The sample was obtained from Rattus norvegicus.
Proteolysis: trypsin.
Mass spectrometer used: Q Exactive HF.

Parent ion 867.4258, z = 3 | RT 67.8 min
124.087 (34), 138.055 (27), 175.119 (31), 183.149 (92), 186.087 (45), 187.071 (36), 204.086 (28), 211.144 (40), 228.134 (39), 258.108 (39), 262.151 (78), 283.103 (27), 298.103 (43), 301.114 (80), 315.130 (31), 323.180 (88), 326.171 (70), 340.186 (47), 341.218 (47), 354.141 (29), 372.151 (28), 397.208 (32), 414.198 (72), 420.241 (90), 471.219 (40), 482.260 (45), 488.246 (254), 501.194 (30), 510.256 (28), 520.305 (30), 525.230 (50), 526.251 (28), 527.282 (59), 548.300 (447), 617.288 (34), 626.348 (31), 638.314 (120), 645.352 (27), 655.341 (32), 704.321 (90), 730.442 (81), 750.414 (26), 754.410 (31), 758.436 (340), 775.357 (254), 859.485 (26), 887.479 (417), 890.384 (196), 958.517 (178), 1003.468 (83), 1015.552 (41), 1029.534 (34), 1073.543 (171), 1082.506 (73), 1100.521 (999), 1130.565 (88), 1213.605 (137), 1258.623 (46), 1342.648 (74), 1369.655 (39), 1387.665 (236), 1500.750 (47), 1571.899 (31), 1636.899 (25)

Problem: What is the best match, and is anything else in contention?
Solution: [TMTpro]-DQPLEADGQELPLDASEPESR, probability 99%

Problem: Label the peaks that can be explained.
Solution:
y(1): 175.119
int. PL-CO: 183.149
int. GQ: 186.087
int. AD: 187.071
int. PL: 211.144
int. QE: 258.108
y(2): 262.151
int. DGQ: 301.114
int. GQE: 315.130
int. PLD: 326.171
int. PLE: 340.186
int. ADGQ: 372.151
int. PLDA: 397.208
b(1): 420.241
y(4)-NH3: 471.219
y(4): 488.246
a(2): 520.305
int. PLEAD: 526.251
b(2): 548.300
y(5): 617.288
b(3): 645.352
y(6): 704.321
a(4): 730.442
b(4): 758.436
y(7): 775.357
a(5): 859.485
b(5): 887.479
y(8): 890.384
b(6): 958.517
y(9): 1003.468
b(7): 1073.543
y(10)-H2O: 1082.506
y(10): 1100.521
b(8): 1130.565
y(11): 1213.605
b(9): 1258.623
y(12): 1342.648
b(10)-H2O: 1369.655
b(10): 1387.665
b(11): 1500.750

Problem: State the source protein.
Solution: Calcium/calmodulin-dependent protein kinase kinase 2 (Camkk2, O88831), residues 70 to 90.

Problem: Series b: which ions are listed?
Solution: b1, b2, b3, b4, b5, b6, b7, b8, b9, b10 and b11.

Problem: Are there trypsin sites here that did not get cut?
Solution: Missed cleavages: none.